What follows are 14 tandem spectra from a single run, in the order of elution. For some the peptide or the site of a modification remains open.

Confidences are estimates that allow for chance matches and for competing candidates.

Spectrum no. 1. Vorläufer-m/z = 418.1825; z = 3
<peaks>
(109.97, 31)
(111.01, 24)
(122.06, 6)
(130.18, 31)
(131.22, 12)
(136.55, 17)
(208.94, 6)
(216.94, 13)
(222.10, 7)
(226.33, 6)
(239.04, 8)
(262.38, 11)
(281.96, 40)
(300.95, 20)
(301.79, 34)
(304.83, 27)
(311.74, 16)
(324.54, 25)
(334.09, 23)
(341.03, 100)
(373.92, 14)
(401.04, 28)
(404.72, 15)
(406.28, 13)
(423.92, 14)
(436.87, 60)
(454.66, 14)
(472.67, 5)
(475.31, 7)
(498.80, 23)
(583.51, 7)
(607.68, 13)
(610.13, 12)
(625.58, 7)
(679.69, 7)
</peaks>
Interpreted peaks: none
Proposed peptide: unidentified

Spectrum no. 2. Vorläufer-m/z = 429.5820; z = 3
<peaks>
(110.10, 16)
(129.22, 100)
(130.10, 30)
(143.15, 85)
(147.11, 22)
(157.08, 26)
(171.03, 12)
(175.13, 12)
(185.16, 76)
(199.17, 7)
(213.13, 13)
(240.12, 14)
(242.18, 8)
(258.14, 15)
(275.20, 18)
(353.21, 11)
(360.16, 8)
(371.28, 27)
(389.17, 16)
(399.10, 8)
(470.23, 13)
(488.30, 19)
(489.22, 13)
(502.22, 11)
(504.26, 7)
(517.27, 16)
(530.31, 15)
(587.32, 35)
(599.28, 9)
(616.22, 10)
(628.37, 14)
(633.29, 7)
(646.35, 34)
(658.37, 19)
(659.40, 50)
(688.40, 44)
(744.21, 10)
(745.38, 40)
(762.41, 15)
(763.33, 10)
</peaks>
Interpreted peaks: none
Proposed peptide: no reliable match

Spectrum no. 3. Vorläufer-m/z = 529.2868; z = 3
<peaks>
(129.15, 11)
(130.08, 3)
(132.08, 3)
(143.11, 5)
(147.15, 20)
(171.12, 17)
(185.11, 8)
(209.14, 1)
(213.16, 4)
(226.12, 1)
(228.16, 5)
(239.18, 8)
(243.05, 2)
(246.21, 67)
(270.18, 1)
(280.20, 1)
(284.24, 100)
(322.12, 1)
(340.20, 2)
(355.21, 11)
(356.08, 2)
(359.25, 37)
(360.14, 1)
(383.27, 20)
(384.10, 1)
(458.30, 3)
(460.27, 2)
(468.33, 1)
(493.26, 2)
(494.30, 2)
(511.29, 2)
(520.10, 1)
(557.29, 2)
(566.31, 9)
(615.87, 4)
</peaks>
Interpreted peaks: 147.15 y1, 615.87 y11++, 243.05 b2, 228.16 b4++, 129.15 y1-H2O, 566.31 y10++ or y5-NH3
Proposed peptide: NQIVPDAHKDHALK
Conf.: probable
Calculated mass: 1584.8372 Da
Intensity explained: 14%
Stretches of unproven order: N1-Q2, P5-L13

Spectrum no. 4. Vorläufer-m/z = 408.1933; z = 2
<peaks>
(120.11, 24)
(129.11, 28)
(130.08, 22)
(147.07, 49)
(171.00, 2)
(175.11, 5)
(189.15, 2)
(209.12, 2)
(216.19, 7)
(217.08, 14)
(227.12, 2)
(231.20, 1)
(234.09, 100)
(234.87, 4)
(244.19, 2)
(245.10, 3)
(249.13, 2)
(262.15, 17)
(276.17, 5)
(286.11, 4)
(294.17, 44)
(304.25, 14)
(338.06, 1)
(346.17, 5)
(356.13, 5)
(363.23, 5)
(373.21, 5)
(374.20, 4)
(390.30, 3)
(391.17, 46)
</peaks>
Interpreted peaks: none
Proposed peptide: unassigned

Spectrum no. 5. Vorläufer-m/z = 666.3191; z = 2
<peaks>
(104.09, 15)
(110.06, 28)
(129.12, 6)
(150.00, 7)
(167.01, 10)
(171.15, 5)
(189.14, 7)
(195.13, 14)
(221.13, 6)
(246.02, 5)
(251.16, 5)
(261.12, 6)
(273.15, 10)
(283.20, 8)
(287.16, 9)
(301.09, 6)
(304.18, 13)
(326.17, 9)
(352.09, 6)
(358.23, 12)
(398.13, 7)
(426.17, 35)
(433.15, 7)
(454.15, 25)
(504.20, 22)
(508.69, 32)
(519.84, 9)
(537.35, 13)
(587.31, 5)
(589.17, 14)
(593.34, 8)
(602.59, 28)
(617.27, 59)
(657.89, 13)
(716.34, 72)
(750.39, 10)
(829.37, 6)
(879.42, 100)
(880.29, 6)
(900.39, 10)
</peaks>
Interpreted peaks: 304.18 y2, 602.59 y10++, 301.09 b3, 358.23 b4, 900.39 b8, 287.16 y2-NH3, 829.37 y6-NH3, 593.34 y10-H2O++, 283.20 b3-H2O, 273.15 a3
Proposed peptide: QDGGQREEKER
Conf.: favoured

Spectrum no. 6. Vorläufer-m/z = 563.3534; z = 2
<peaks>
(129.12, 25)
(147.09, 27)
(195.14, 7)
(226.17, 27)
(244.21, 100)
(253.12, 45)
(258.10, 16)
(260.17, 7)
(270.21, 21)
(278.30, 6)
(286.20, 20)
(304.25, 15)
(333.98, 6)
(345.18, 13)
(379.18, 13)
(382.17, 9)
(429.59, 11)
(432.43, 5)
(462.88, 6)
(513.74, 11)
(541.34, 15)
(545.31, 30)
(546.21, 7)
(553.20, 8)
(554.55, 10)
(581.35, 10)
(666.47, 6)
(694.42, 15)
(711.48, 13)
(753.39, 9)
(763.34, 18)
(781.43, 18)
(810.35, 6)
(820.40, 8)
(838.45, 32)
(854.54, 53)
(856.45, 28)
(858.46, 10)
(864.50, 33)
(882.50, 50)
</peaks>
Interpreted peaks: 147.09 y1, 244.21 y2, 345.18 y3, 545.31 y5, 856.45 y8, 270.21 b2, 581.35 b5, 694.42 b6, 781.43 b7, 882.50 b8, 129.12 y1-H2O, 226.17 y2-H2O, 253.12 b2-NH3, 864.50 b8-H2O, 666.47 a6, 854.54 a8, 554.55 precursor-H2O++, 546.21 y5 isotope
Proposed peptide: LRPLTLSTPK
Conf.: probable
Calculated mass: 1124.6917 Da
Intensity explained: 67%
Stretches of unproven order: L1-R2, P3-T5

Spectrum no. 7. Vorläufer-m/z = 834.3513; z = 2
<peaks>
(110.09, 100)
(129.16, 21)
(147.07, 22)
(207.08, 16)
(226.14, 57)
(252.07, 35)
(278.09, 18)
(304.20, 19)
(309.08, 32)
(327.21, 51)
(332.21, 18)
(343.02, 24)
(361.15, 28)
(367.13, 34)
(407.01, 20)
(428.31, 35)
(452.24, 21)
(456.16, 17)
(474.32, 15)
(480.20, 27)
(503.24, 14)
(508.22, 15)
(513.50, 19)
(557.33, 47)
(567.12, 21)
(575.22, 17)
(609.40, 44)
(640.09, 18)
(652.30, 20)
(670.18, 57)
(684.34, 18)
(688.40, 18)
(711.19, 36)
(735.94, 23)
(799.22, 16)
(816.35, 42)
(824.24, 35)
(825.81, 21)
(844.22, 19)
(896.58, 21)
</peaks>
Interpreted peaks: 147.07 y1, 278.09 y2, 684.34 y5, 844.22 y6, 252.07 b2, 367.13 b3, 480.20 b4, 640.09 b5, 711.19 b6, 824.24 b7, 129.16 y1-H2O, 503.24 y4-H2O, 452.24 a4
Proposed peptide: HNDIC(+57.02)AIC(+57.02)YQDMK
Conf.: secure
Calculated mass: 1666.6902 Da
Intensity explained: 28%
Stretches of unproven order: H1-N2, Y9-D11

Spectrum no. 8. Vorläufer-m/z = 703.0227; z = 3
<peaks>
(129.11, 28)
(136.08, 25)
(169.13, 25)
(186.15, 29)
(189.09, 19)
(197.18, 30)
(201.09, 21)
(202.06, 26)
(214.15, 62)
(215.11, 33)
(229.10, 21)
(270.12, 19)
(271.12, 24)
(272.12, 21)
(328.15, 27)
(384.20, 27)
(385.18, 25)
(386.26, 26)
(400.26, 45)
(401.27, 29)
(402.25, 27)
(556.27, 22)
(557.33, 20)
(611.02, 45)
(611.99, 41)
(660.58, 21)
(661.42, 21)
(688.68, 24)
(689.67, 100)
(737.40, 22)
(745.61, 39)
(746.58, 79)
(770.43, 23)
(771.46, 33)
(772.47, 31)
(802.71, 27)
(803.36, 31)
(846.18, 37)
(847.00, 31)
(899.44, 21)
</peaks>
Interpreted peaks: 688.68 b14++, 745.61 b15++, 328.15 b3-NH3, 189.09 a2, 661.42 a7, 660.58 y12++ or b13++, 770.43 y7-H2O or b8-H2O
Proposed peptide: SEQSGLSVTLESTGLADEKR
Conf.: uncertain
Next best: PTAPREPPAC(+57.02)SIC(+57.02)LERPR (outside chance)
The fragments do not clearly separate these candidates.

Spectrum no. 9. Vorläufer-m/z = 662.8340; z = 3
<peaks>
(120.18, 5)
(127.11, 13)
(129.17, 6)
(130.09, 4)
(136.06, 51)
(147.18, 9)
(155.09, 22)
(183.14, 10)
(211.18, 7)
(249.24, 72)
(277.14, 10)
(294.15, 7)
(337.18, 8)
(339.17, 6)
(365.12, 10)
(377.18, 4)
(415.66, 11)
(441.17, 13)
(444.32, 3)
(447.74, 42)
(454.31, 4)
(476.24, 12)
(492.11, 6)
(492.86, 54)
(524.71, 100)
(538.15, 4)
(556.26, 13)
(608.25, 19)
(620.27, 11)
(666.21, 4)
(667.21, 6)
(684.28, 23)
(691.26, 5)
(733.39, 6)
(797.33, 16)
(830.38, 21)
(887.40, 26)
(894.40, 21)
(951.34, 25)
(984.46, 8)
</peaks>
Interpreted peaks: none
Proposed peptide: no peptide assigned

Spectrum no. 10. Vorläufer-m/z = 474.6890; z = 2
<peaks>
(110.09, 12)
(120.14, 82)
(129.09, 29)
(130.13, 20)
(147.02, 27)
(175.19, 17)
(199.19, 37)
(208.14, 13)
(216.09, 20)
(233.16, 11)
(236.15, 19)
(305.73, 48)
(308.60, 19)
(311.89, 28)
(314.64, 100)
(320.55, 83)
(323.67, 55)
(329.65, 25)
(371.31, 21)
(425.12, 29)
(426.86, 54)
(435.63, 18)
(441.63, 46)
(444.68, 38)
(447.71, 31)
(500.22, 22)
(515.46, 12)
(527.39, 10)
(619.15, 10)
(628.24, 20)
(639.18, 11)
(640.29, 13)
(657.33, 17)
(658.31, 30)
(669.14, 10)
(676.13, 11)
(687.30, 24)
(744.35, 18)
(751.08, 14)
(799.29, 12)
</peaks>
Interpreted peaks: none
Proposed peptide: no peptide assigned

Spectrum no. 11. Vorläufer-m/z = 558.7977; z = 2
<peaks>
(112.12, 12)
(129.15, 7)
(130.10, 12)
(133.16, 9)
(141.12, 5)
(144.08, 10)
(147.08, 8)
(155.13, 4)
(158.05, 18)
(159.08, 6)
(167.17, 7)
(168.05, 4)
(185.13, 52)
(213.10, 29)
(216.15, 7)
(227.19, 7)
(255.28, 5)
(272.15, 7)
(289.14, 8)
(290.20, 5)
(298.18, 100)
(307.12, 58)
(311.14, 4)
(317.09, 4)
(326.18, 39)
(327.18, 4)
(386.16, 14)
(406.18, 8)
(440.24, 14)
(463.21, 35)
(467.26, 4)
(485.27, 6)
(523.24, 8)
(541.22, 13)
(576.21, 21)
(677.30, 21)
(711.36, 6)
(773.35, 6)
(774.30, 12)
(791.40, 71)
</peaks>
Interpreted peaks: none
Proposed peptide: not identified

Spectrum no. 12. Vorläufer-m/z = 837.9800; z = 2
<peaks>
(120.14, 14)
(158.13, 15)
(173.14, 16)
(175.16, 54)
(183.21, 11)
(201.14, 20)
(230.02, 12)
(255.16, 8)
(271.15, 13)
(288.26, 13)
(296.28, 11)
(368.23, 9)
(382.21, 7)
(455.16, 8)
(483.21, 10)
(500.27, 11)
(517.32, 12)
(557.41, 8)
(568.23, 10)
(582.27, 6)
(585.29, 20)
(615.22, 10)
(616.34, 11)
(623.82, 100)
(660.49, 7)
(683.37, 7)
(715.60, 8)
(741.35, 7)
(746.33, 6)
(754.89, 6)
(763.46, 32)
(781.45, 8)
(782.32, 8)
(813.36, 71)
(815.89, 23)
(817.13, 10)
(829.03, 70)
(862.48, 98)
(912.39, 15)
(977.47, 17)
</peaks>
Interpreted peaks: none
Proposed peptide: none found

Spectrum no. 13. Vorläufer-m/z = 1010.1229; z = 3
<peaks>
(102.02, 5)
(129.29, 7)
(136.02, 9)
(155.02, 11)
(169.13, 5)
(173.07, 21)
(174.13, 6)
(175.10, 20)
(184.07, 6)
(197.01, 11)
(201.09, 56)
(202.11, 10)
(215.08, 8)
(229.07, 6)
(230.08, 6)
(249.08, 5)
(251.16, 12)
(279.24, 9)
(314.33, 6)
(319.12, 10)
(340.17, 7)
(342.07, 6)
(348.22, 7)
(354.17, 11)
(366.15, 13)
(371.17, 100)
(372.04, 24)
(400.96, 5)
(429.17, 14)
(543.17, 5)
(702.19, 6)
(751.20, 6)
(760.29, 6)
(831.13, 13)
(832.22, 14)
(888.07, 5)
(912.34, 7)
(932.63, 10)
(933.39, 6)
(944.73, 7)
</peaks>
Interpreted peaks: 175.10 y1, 371.17 y3, 932.63 y8, 760.29 y13++, 201.09 b2, 429.17 b4, 354.17 y3-NH3, 173.07 a2, 136.02 immonium Y, 372.04 y3 isotope
Proposed peptide: AEIDYSDAPDEFRDPLM(+15.99)DTLMTDPVR
Conf.: probable
Next best: AEIDYSDAPDEFRDPLMDTLM(+15.99)TDPVR (outside chance)
Localization is not certain.
Calculated mass: 3027.3478 Da
Intensity explained: 54%
Stretches of unproven order: A1-E2, I3-D4, Y5-R13, D14-D18, T19-D23, P24-V25

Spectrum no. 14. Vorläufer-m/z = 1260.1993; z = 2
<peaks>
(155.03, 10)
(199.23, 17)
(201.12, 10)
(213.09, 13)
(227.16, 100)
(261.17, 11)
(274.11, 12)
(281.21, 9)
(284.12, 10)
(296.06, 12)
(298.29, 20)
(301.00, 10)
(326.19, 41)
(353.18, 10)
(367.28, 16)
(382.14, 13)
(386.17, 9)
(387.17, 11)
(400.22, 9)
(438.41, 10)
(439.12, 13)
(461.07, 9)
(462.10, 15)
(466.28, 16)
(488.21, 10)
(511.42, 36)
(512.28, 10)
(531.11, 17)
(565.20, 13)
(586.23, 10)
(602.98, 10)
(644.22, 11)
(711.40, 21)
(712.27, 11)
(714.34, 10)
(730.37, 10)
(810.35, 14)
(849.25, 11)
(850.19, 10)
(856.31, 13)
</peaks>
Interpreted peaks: 511.42 y4, 711.40 y6, 810.35 y7, 227.16 b2, 326.19 b3, 439.12 b4, 856.31 b9, 199.23 a2, 298.29 a3, 512.28 y4 isotope
Proposed peptide: ILVISADSGMIEPVVNAVSIHQVK
Conf.: probable
Calculated mass: 2518.3829 Da
Intensity explained: 46%
Stretches of unproven order: S5-G9, M10-A17, S19-I20, H21-K24

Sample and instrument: Peptides were generated by digestion with trypsin. MS/MS acquired on Orbitrap Fusion Lumos. Low-resolution MS/MS; allow 0.5 m/z on fragment masses.